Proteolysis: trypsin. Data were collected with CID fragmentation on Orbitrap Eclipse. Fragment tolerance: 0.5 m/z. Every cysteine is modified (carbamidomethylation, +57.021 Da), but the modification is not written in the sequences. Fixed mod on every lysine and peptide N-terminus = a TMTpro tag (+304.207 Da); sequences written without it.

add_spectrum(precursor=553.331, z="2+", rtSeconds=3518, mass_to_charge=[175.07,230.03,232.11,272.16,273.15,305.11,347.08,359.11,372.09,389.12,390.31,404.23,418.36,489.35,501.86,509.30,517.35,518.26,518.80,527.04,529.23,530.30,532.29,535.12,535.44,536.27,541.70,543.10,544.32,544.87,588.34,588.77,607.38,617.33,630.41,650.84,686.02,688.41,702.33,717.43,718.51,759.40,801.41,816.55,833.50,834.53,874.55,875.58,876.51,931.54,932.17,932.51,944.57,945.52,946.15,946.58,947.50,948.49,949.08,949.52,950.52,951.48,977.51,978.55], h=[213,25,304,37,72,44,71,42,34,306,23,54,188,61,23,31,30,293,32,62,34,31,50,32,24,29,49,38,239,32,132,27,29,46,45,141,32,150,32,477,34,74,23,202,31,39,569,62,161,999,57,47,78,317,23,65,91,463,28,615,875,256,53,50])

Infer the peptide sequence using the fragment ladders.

Neutral precursor mass: 1104.647 Da, from m/z 553.331 at charge 2+.

y series | from C-terminus | start H2O + H+ (19.018):
y1 175.07: +156.05 = R
y3 389.12: +214.05 = a mass that would fit D + V, or L/I + T
y4 518.26: +129.14 = E
y5 617.33: +99.07 = V
y6 688.41: +71.08 = A
MH+ - last y ion: 417.24 = L/I with the terminal +304.21

Reading from the N-terminal end, the b series starts at a proton (1.007):
b1 418.36: +417.35 = L/I with the terminal +304.21
b2 489.35: +70.99 = A
b3 588.34: +98.99 = V
b4 717.43: +129.09 = E
b5 816.55: +99.12 = V
b6 931.54: +114.99 = D
MH+ - H2O - last b ion: 156.10 = R

The peptide assignment is LAVEVDR, for which the calculated mass is 1104.646 Da. Note that the steps do not separate L from I.

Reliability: almost certain, 99%
Annotated peaks:
- y(1), 175.07
- y(2)-H2O, 272.16
- y(2)-NH3, 273.15
- y(3), 389.12
- b(1), 418.36
- b(2), 489.35
- y(4), 518.26
- p-H2O++, 544.32
- b(3), 588.34
- y(5), 617.33
- y(6), 688.41
- b(4), 717.43
- b(4) isotope, 718.51
- b(5), 816.55
- b(6), 931.54